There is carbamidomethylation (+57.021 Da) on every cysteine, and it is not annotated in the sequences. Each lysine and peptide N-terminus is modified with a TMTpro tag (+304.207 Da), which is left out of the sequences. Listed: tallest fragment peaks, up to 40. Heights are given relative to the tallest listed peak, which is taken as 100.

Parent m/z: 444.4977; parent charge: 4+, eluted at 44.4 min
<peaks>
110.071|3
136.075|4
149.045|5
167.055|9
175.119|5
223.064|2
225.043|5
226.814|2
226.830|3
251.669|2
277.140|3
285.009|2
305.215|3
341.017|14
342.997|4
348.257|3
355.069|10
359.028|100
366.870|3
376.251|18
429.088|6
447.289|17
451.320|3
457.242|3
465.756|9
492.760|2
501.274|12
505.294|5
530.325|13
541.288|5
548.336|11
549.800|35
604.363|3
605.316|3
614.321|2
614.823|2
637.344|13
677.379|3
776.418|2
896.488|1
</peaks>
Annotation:
- 175.119: y1
- 637.344: y5
- 465.756: y7 2+
- 501.274: y8 2+
- 549.800: y9 2+
- 366.870: y9 3+
- 614.321: y10 2+
- 376.251: b1
- 447.289: b2
- 548.336: b3
- 677.379: b4
- 776.418: y6-NH3
- 457.242: y7-NH3 2+
- 492.760: y8-NH3 2+
- 541.288: y9-NH3 2+
- 605.316: y10-H2O 2+
- 530.325: b3-H2O
- 348.257: a1
- 110.071: imm(H)
- 305.215: whole tag
- 614.823: y10 2+ iso1
Hits:
- AATEPAHRPAFFR, almost certain, 99%
Mods: only the fixed ones | Monoisotopic mass: 1773.9599 Da | Precursor error: +1.0 ppm | Bond coverage: 8 of 12 | Stretches of unproven order: H7-R8, P9-F12

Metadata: The proteins had been digested by trypsin. Tandem mass spectra were obtained on Orbitrap Fusion Lumos.